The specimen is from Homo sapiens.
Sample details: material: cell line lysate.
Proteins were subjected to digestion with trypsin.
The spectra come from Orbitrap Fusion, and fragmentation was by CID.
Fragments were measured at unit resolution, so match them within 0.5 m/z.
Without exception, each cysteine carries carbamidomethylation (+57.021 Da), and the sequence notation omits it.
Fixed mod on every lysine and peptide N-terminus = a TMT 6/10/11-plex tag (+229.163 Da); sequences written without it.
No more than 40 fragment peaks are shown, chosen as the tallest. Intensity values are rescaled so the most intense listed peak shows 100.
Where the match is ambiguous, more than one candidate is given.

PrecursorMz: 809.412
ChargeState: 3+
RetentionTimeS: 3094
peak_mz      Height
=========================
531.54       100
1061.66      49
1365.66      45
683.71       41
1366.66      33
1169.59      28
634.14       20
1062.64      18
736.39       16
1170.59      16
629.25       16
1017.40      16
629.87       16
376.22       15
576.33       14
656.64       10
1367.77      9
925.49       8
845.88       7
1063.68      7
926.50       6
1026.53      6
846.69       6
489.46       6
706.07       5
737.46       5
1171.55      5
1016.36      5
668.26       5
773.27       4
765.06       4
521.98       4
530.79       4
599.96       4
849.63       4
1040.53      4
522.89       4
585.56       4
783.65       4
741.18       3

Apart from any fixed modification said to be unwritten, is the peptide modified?
No reportable modification.

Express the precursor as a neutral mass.
Evaluating 3 × (m/z − 1.00728) gives 2425.214 Da.

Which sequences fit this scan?
1. MCISGFDEPVPDLCSLK, probability 0.99

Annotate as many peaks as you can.
y(1)+ 376.22; y(2)+ 489.46; y(7)++ 531.54; y(3)+ 576.33; b(8)++ 585.56; y(9)++ 629.25; b(9)++ or b(3)+ 634.14; b(10)++ 683.71; y(4)+ 736.39; y(4)+ isotope 737.46; b(13)++ 845.88; y(5)+ 849.63; b(6)+ 925.49; b(16)-H2O++ or b(16)-NH3++ 1017.40; b(7)+ 1040.53; y(7)+ 1061.66; y(7)+ isotope 1062.64; b(8)+ 1169.59; b(8)+ isotope 1170.59; b(10)+ 1365.66; b(10)+ isotope 1366.66